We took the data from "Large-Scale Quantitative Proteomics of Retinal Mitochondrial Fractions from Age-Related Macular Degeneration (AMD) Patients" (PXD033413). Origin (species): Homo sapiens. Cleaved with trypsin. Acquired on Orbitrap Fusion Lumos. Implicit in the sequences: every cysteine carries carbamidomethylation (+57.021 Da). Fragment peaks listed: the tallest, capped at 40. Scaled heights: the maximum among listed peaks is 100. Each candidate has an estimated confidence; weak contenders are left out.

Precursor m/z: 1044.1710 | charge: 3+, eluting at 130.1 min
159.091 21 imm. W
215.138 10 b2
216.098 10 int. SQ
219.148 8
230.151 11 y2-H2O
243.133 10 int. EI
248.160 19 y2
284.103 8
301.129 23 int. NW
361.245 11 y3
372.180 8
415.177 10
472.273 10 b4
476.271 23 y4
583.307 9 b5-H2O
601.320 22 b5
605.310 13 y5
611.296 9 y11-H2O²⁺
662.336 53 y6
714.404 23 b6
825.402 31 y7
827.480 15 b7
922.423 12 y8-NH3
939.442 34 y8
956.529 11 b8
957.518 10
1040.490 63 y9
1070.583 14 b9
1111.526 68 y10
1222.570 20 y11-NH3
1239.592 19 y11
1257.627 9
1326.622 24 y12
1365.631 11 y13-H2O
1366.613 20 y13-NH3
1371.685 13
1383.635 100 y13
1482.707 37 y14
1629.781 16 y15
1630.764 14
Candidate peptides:
1. LTKEEILENWNMFVGSQATNYGEDLTK - 0.99
Formula: C138H212N34O47S; Precursor mass error: -1.7 ppm; Intensity explained: 90%; Order not shown by the fragments: L1-T2, K3-E4, W10-M12, T26-K27